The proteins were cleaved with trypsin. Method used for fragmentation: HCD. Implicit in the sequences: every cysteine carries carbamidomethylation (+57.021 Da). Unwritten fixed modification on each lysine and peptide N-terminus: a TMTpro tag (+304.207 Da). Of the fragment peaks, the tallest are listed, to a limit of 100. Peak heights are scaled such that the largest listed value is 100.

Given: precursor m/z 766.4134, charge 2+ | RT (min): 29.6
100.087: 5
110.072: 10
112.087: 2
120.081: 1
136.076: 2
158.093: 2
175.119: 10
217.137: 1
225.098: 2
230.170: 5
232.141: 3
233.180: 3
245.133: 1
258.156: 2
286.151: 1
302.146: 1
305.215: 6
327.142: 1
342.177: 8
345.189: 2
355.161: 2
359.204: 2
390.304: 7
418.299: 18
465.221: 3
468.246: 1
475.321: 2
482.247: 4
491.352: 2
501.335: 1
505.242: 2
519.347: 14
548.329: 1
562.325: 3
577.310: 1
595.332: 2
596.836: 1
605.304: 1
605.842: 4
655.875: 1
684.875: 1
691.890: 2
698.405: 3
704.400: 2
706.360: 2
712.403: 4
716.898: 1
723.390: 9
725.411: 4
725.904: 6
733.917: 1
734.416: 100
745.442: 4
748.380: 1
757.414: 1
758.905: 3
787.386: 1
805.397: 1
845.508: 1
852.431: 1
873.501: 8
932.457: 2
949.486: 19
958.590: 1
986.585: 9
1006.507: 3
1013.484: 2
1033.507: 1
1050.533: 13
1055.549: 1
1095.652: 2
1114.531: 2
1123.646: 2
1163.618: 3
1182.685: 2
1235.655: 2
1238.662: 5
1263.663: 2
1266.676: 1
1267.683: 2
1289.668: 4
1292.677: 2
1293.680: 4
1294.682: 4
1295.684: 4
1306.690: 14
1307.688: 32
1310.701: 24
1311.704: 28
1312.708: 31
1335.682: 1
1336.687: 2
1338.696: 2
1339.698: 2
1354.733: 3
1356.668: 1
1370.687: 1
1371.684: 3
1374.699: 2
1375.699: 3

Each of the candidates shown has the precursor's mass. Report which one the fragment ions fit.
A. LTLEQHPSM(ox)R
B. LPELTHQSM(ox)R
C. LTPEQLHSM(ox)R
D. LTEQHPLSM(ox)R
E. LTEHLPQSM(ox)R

C (LTPEQLHSM(ox)R). Matching b and y ions: 8 for A, 6 for B, 12 for C, 8 for D and 8 for E.

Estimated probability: 99%
Ions assigned:
110.07 → imm(H)
112.09 → imm(R-NH3)
158.09 → y1-NH3
175.12 → y1
258.16 → y2-CH4SO
305.22 → whole tag
345.19 → y3-CH4SO
390.30 → a1
418.30 → b1
482.25 → y4-CH4SO
491.35 → a2
501.34 → b2-H2O
519.35 → b2
562.33 → b7^2
595.33 → y5-CH4SO
596.84 → b8-H2O^2
605.84 → b8^2
723.39 → y6-CH4SO
734.42 → parent-CH4SO^2
745.44 → b4
757.41 → parent-H2O^2
787.39 → y6
845.51 → a5
852.43 → y7-CH4SO
873.50 → b5
949.49 → y8-CH4SO
958.59 → a6
986.59 → b6
1013.48 → y8
1050.53 → y9-CH4SO
1095.65 → a7
1114.53 → y9
1123.65 → b7
1339.70 → b9-H2O